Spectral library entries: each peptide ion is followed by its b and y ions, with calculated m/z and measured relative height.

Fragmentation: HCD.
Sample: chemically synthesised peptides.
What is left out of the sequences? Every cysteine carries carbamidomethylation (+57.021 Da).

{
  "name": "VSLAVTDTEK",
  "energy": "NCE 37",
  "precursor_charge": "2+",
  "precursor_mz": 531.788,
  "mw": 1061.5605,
  "masses": [147.1128, 187.1077, 276.1554, 300.1918, 371.2289, 377.2031, 492.2300, 593.2777, 692.3461, 763.3832, 876.4673, 963.4993],
  "heights": [35, 50, 22, 14, 16, 56, 36, 91, 80, 100, 38, 38],
  "annotation": ["y1", "b2", "y2", "b3", "b4", "y3", "y4", "y5", "y6", "y7", "y8", "y9"]
}

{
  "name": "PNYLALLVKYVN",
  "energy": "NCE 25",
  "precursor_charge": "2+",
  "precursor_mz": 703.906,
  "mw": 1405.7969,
  "masses": [133.0608, 212.1030, 232.1292, 375.1663, 395.1925, 488.2504, 523.2875, 559.2875, 588.3448, 622.3559, 637.8790, 672.3715, 735.4399, 785.4556, 848.5240, 884.5240, 919.5612, 1012.6190, 1032.6451, 1175.6823, 1195.7085, 1274.7507, 1309.7515],
  "heights": [43, 70, 25, 93, 9, 53, 66, 60, 79, 61, 51, 72, 64, 57, 64, 50, 100, 14, 36, 43, 42, 39, 11],
  "annotation": ["y1", "b2", "y2", "b3", "y3", "b4", "y4", "b5", "b10(2+)", "y5", "b11(2+)", "b6", "y6", "b7", "y7", "b8", "y8", "b9", "y9", "b10", "y10", "b11", "y11"]
}

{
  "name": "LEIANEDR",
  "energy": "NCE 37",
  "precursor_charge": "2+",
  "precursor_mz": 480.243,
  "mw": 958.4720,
  "masses": [175.1190, 243.1339, 290.1459, 302.6379, 356.2180, 419.1885, 533.2314, 604.2686, 717.3526, 846.3952],
  "heights": [46, 70, 21, 1, 2, 8, 32, 91, 100, 25],
  "annotation": ["y1", "b2", "y2", "y5(2+)", "b3", "y3", "y4", "y5", "y6", "y7"]
}

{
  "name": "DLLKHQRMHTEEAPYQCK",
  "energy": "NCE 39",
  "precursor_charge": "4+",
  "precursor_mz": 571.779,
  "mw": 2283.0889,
  "masses": [147.1128, 229.1183, 307.1435, 342.2024, 348.1627, 420.8925, 435.2020, 463.9067, 506.9209, 511.7818, 580.3113, 598.2654, 630.8351, 695.3181, 735.4148, 759.8777, 766.3552, 795.3963, 895.3978, 1022.5564],
  "heights": [56, 44, 100, 7, 67, 5, 28, 13, 14, 6, 35, 60, 16, 90, 5, 31, 12, 18, 4, 4],
  "annotation": ["y1", "b2", "y2", "b3", "y5(2+)", "b10(3+)", "y3", "b11(3+)", "b12(3+)", "b8(2+)", "b9(2+)", "y4", "b10(2+)", "y5", "b6", "b12(2+)", "y6", "b13(2+)", "y7", "b8"]
}

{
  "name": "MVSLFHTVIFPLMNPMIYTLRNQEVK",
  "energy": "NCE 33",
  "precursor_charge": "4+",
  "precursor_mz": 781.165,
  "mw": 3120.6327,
  "masses": [147.1128, 231.1162, 246.1812, 375.2238, 408.7073, 431.2323, 458.2415, 497.9378, 575.8144, 617.3253, 617.3270, 632.3564, 636.8441, 649.6779, 693.3861, 697.8766, 715.3596, 746.4030, 773.4265, 803.4245, 816.4073, 848.7870, 868.9448, 886.5105, 915.4757, 916.4793, 925.4868, 959.4935, 974.0132, 987.5582, 1028.5597, 1047.5474, 1104.0894, 1150.6215, 1175.6282, 1204.1475, 1263.7056, 1272.6769, 1272.6809, 1385.7650, 1394.7461, 1491.7988, 1605.8418, 1736.8822],
  "heights": [45, 33, 35, 5, 10, 6, 9, 5, 11, 11, 11, 18, 6, 15, 10, 11, 17, 100, 15, 55, 35, 7, 63, 13, 52, 27, 21, 7, 78, 22, 67, 20, 6, 57, 32, 6, 20, 6, 6, 7, 10, 46, 13, 6],
  "annotation": ["y1", "b2", "y2", "y3", "b7(2+)", "b4", "b8(2+)", "y12(3+)", "y9(2+)", "y5", "y15(3+)", "y10(2+)", "b11(2+)", "y16(3+)", "b12(2+)", "y11(2+)", "b6", "y12(2+)", "y6", "y13(2+)", "b7", "y21(3+)", "y14(2+)", "y7", "b8", "b23(3+)", "y15(2+)", "b24(3+)", "y16(2+)", "y8", "b9", "y17(2+)", "y18(2+)", "y9", "b10", "y20(2+)", "y10", "y21(2+)", "b11", "b12", "y11", "y12", "y13", "y14"]
}

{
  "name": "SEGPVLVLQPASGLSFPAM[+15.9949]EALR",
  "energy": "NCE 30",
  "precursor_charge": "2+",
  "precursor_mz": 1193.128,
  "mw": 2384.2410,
  "masses": [175.1190, 217.0819, 274.1034, 288.2030, 359.2401, 371.1561, 470.2245, 488.2827, 583.3086, 635.3181, 682.3770, 731.8716, 795.4611, 803.4080, 923.5197, 950.4764, 1037.5084, 1150.5925, 1207.6140, 1294.6460, 1365.6831, 1462.7358, 1590.7944, 1703.8785, 1802.9469, 1916.0310],
  "heights": [4, 1, 2, 2, 3, 2, 14, 2, 27, 2, 28, 5, 15, 23, 13, 9, 10, 2, 8, 6, 6, 100, 20, 20, 7, 2],
  "annotation": ["y1", "b2", "b3", "y2", "y3", "b4", "b5", "y4", "b6", "y5", "b7", "y14(2+)", "b8", "y7", "b9", "y8", "y9", "y10", "y11", "y12", "y13", "y14", "y15", "y16", "y17", "y18"]
}

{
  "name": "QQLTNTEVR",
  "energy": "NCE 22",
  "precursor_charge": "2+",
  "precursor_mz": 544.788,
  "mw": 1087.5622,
  "masses": [175.1190, 257.1244, 274.1874, 309.6639, 360.1878, 370.2085, 403.2299, 416.7298, 471.2562, 480.7591, 504.2776, 585.2991, 618.3206, 686.3468, 719.3682, 832.4523, 914.4578, 960.5109],
  "heights": [32, 51, 46, 1, 9, 14, 30, 53, 3, 6, 61, 1, 88, 1, 100, 66, 1, 2],
  "annotation": ["y1", "b2", "y2", "y5(2+)", "y6(2+)", "b3", "y3", "y7(2+)", "b4", "y8(2+)", "y4", "b5", "y5", "b6", "y6", "y7", "b8", "y8"]
}

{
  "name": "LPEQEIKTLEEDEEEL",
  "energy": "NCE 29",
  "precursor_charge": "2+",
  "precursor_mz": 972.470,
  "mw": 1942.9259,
  "masses": [132.1019, 211.1441, 261.1445, 340.1867, 390.1871, 468.2453, 519.2297, 591.3243, 597.2878, 634.2567, 655.8455, 710.3719, 713.3590, 763.2992, 777.8803, 838.4669, 842.4016, 892.3418, 906.9229, 915.9282, 939.5146, 1005.4259, 1052.5986, 1106.4735, 1181.6412, 1234.5685, 1310.6838, 1347.6526, 1425.7108, 1476.6952, 1554.7534, 1604.7538, 1683.7959, 1733.7964, 1812.8385],
  "heights": [33, 30, 18, 26, 12, 21, 4, 4, 100, 4, 15, 65, 55, 4, 49, 19, 65, 3, 62, 15, 22, 2, 22, 2, 25, 17, 17, 8, 17, 5, 16, 4, 14, 7, 3],
  "annotation": ["y1", "b2", "y2", "b3", "y3", "b4", "y4", "b10(2+)", "b5", "y5", "b11(2+)", "b6", "b12(2+)", "y6", "b13(2+)", "b7", "b14(2+)", "y7", "b15(2+)", "y15(2+)", "b8", "y8", "b9", "y9", "b10", "y10", "b11", "y11", "b12", "y12", "b13", "y13", "b14", "y14", "b15"]
}

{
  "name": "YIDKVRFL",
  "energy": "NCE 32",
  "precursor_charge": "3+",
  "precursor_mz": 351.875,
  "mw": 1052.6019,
  "masses": [132.1019, 277.1547, 279.1703, 331.7210, 389.2345, 392.1816, 435.2714, 445.7766, 534.3398, 662.4348, 777.4617],
  "heights": [10, 1, 6, 14, 21, 2, 41, 4, 100, 62, 81],
  "annotation": ["y1", "b2", "y2", "y5(2+)", "y6(2+)", "b3", "y3", "y7(2+)", "y4", "y5", "y6"]
}

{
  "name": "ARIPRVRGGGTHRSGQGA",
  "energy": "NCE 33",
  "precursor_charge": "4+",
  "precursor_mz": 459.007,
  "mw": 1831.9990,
  "masses": [147.0764, 228.1455, 283.8558, 297.6954, 302.8630, 340.8773, 341.2296, 356.6779, 374.5599, 420.2462, 472.2799, 498.2662, 501.2906, 520.2977, 535.9609, 562.9839, 575.2896, 581.9910, 587.9946, 620.3187, 712.3485],
  "heights": [60, 4, 3, 7, 3, 4, 3, 5, 3, 14, 8, 7, 4, 54, 11, 100, 15, 68, 18, 8, 8],
  "annotation": ["y2", "b2", "b7(3+)", "b5(2+)", "b8(3+)", "b10(3+)", "b3", "y7(2+)", "b11(3+)", "b12(3+)", "b13(3+)", "y15(3+)", "b14(3+)", "b15(3+)", "y16(3+)", "b16(3+)", "y6", "b17(3+)", "y17(3+)", "y13(2+)", "y7"]
}

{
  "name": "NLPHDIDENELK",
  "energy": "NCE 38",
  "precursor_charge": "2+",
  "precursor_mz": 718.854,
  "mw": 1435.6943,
  "masses": [147.1128, 228.1343, 260.1969, 325.1870, 503.2824, 556.7646, 605.2910, 632.3250, 747.3519, 860.4360, 975.4630, 1112.5219, 1209.5746],
  "heights": [98, 19, 57, 16, 14, 100, 55, 23, 20, 35, 85, 23, 42],
  "annotation": ["y1", "b2", "y2", "b3", "y4", "y9(2+)", "y10(2+)", "y5", "y6", "y7", "y8", "y9", "y10"]
}

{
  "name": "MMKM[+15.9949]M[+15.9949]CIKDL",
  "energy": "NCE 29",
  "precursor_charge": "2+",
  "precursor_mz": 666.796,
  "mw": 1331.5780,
  "masses": [247.1288, 263.0883, 375.2238, 535.7558, 543.7355, 601.2490, 648.3385, 942.4093, 958.3687, 1070.5043],
  "heights": [26, 17, 67, 65, 22, 100, 32, 24, 47, 37],
  "annotation": ["y2", "b2", "y3", "y8(2+)", "b8(2+)", "b9(2+)", "y5", "y7", "b7", "y8"]
}

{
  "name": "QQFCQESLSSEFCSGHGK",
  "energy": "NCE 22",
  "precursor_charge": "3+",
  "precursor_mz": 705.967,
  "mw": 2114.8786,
  "masses": [204.1343, 257.1244, 404.1928, 504.7138, 548.2299, 648.2879, 712.8091, 776.8384, 792.3458, 856.8538, 921.3883, 930.3880, 1095.4524],
  "heights": [6, 8, 7, 6, 10, 24, 42, 61, 8, 64, 6, 100, 9],
  "annotation": ["y2", "b2", "b3", "y9(2+)", "y10(2+)", "y12(2+)", "y13(2+)", "y14(2+)", "y7", "y15(2+)", "y8", "y16(2+)", "y10"]
}

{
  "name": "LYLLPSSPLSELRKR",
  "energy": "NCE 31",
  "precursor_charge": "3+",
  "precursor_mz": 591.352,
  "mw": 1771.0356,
  "masses": [175.1190, 277.1547, 286.7032, 303.2139, 390.2387, 394.7405, 459.3150, 499.8089, 503.3228, 543.3250, 572.3991, 586.8409, 635.3673, 687.4076, 691.9094, 748.4514, 788.4737, 829.9830, 998.6105, 1085.6426, 1172.6746, 1269.7274],
  "heights": [9, 66, 1, 1, 30, 1, 1, 3, 1, 2, 1, 4, 100, 1, 20, 29, 1, 4, 1, 1, 1, 1],
  "annotation": ["y1", "b2", "y4(2+)", "y2", "b3", "y6(2+)", "y3", "y8(2+)", "b4", "y9(2+)", "y4", "y10(2+)", "y11(2+)", "b6", "y12(2+)", "y13(2+)", "y6", "y14(2+)", "y8", "y9", "y10", "y11"]
}